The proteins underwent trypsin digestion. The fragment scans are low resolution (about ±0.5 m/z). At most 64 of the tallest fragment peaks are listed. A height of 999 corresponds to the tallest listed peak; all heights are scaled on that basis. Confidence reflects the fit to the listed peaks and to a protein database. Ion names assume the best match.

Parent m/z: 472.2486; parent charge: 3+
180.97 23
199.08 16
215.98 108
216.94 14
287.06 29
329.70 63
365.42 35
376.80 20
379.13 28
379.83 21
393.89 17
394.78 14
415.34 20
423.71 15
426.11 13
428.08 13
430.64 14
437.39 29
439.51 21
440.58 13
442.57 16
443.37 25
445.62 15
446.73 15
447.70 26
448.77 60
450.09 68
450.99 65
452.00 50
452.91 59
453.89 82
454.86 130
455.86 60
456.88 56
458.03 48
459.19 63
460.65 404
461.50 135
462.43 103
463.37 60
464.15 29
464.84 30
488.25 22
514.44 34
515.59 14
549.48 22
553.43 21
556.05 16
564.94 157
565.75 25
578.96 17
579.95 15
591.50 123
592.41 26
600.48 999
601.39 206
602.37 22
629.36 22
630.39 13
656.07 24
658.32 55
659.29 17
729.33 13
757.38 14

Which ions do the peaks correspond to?
y5 (658.32) | y8^2+ (514.44) | y9^2+ (564.94) | y10^2+ (600.48) | b2 (215.98) | b6 (629.36) | y10-H2O^2+ (591.50) | y5 13C (659.29)

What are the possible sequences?
SQATQLKPEQER - secure